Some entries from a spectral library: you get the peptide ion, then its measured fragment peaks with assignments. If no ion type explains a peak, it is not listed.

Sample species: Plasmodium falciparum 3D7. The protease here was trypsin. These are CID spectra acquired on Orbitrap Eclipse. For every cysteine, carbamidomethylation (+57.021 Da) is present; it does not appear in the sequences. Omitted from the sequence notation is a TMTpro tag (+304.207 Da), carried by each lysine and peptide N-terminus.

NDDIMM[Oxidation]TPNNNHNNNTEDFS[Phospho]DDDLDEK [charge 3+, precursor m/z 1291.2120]
451.320:157 "y1+"
534.284:222 "b2+"
562.352:108 "y2-H2O+"
580.363:537 "y2+"
649.311:472 "b3+"
695.391:89 "y3+"
762.395:208 "b4+"
808.473:507 "y4+"
893.435:179 "b5+"
916.406:73 "b13++"
916.908:95 "b13++ isotope"
923.501:392 "y5+"
1030.449:87 "b15++"
1030.947:137 "b15++ isotope"
1038.527:458 "y6+"
1040.471:176 "b6+"
1077.521:103 "b7-CH4SO+"
1123.506:110 "b7-H2O+"
1136.984:118 "b17-NH3++"
1141.520:328 "b7+"
1145.486:95 "b17++"
1145.993:252 "b17++ isotope"
1153.552:158 "y7+"
1193.997:123 "b18-H2O++"
1194.500:251 "b18-NH3++"
1194.996:491 "b18-NH3++ isotope"
1203.006:538 "b18++"
1203.506:999 "b18++ isotope"
1222.571:110 "y8-H3PO4+"
1317.069:126 "y20-H3PO4++"
1317.568:247 "y20-H3PO4++ isotope"
1368.573:73 "b21-H3PO4++"
1369.065:232 "b21-H3PO4++ isotope"
1369.634:482 "y9-H3PO4+"
1370.647:553 "y9-H3PO4+ isotope"
1426.077:90 "b22-H3PO4++"
1426.573:207 "b22-H3PO4++ isotope"
1466.645:143 "b10+"
1467.616:309 "y9+"
1563.670:174 "b11-NH3+"
1612.174:72 "y24++"
1612.673:252 "y24++ isotope"
Conf.: 95%

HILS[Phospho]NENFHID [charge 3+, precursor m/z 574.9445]
221.640:41 "b1++"
247.129:139 "y2+"
278.183:211 "b2++"
305.215:31 "tag ion"
334.725:198 "b3++"
369.236:156 "b4-H3PO4++"
384.188:117 "y3+"
414.280:78 "a1+"
426.257:76 "b5-H3PO4++"
442.274:999 "b1+"
490.779:160 "b6-H3PO4++"
535.750:42 "y9-H3PO4++"
547.800:85 "b7-H3PO4++"
555.359:397 "b2+"
592.291:219 "y10-H3PO4++"
596.788:66 "b7++"
597.290:84 "b7++ isotope"
621.335:283 "b8-H3PO4++"
621.836:392 "b8-H3PO4++ isotope"
641.280:28 "y10++"
645.300:116 "y5+"
668.443:49 "b3+"
670.323:170 "b8++"
670.825:239 "b8++ isotope"
689.864:414 "b9-H3PO4++"
690.365:619 "b9-H3PO4++ isotope"
738.853:244 "b9++"
739.354:390 "b9++ isotope"
756.334:49 "y6-H2O+"
774.343:59 "y6+"
888.385:83 "y7+"
957.407:234 "y8-H3PO4+"
1055.384:104 "y8+"
1070.490:79 "y9-H3PO4+"
1071.494:86 "y9-H3PO4+ isotope"
Conf.: 99%

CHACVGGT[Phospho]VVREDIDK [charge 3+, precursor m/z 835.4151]
305.214:77 "tag ion"
437.249:44 "a1+"
451.321:658 "y1+"
465.246:157 "b1+"
540.305:115 "y6++"
565.264:100 "b8-H3PO4++"
566.348:144 "y2+"
574.310:35 "a2+"
589.840:226 "y7++"
602.305:134 "b2+"
614.798:68 "b9-H3PO4++"
639.374:451 "y8++"
645.345:41 "a3+"
661.419:46 "y3-H2O+"
673.342:206 "b3+"
679.432:511 "y3+"
680.892:50 "y9-H3PO4++"
709.402:35 "y10-H3PO4++"
720.873:31 "y9-H2O++"
737.913:174 "y11-H3PO4++"
742.379:131 "b11-H3PO4++"
791.375:119 "b11++"
794.460:104 "y4+"
833.372:50 "b4+"
864.418:650 "b13-H3PO4++"
867.464:128 "y13-H3PO4++"
902.981:204 "y14-H3PO4++"
905.490:63 "y5-H2O+"
913.407:277 "b13++"
920.961:75 "b14-H3PO4++"
923.501:157 "y5+"
932.442:160 "b5+"
951.973:42 "y14++"
969.952:131 "b14++"
971.511:327 "y15-H3PO4++"
978.473:999 "b15-H3PO4++"
989.461:53 "b6+"
1020.504:54 "y15++"
1027.462:378 "b15++"
1046.487:48 "b7+"
1129.523:299 "b8-H3PO4+"
1228.589:97 "b9-H3PO4+"
1425.632:47 "b10+"
Conf.: 99%

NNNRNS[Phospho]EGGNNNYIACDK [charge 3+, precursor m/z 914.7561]
419.258:51 "b1+"
451.321:565 "y1+"
459.247:53 "b5++"
493.758:111 "b6-H3PO4++"
558.280:254 "b7-H3PO4++"
566.348:160 "y2+"
647.345:47 "b3+"
721.317:78 "b10++"
726.379:455 "y3+"
729.346:50 "b11-H3PO4++"
729.845:54 "b11-H3PO4++ isotope"
779.405:54 "y4-H2O+"
786.366:156 "b12-H3PO4++"
786.867:221 "b12-H3PO4++ isotope"
797.416:999 "y4+"
826.844:51 "b12-NH3++"
835.353:82 "b12++"
835.856:117 "b12++ isotope"
867.898:212 "b13-H3PO4++"
868.398:324 "b13-H3PO4++ isotope"
910.501:69 "y5+"
924.440:165 "b14-H3PO4++"
924.941:321 "b14-H3PO4++ isotope"
964.917:95 "b14-NH3++"
973.429:201 "b14++"
973.930:319 "b14++ isotope"
986.512:93 "b6-H3PO4+"
1000.437:60 "b15-NH3++"
1008.948:61 "b15++"
1073.563:134 "y6+"
1097.486:154 "b17-H3PO4++"
1137.964:56 "b17-NH3++"
1138.465:143 "b17-NH3++ isotope"
1146.476:100 "b17++"
1187.606:76 "y7+"
1188.608:81 "y7+ isotope"
1301.651:57 "y8+"
1529.735:95 "y11+"
1530.738:169 "y11+ isotope"
1658.772:56 "y12+"
Conf.: 99%

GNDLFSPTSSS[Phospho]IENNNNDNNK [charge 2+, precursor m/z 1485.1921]
451.320:113 "y1+"
476.280:71 "b2+"
565.364:94 "y2+"
591.307:912 "b3+"
679.407:663 "y3+"
704.391:394 "b4+"
794.434:133 "y4+"
823.464:133 "a5+"
851.459:999 "b5+"
908.478:179 "y5+"
920.482:355 "b6-H2O+"
938.492:949 "b6+"
1022.520:161 "y6+"
1118.573:75 "b8-H2O+"
1205.614:177 "b9-H2O+"
1206.616:219 "b9-H2O+ isotope"
1223.625:312 "b9+"
1233.582:128 "y8-NH3+"
1250.606:415 "y8+"
1292.643:113 "b10-H2O+"
1293.643:144 "b10-H2O+ isotope"
1310.656:126 "b10+"
1311.652:155 "b10+ isotope"
1361.643:133 "y9-H2O+"
1379.658:470 "y9+"
1380.662:495 "y9+ isotope"
1561.754:115 "y11-H3PO4+"
1562.755:186 "y11-H3PO4+ isotope"
1621.803:56 "b13-H3PO4+"
1622.809:108 "b13-H3PO4+ isotope"
1648.780:66 "y12-H3PO4+"
1649.788:120 "y12-H3PO4+ isotope"
1719.790:210 "b13+"
1816.786:79 "b14-NH3+"
1833.822:159 "b14+"
1834.813:250 "b14+ isotope"
1933.917:162 "y15-H3PO4+"
1947.884:81 "b15+"
Conf.: 95%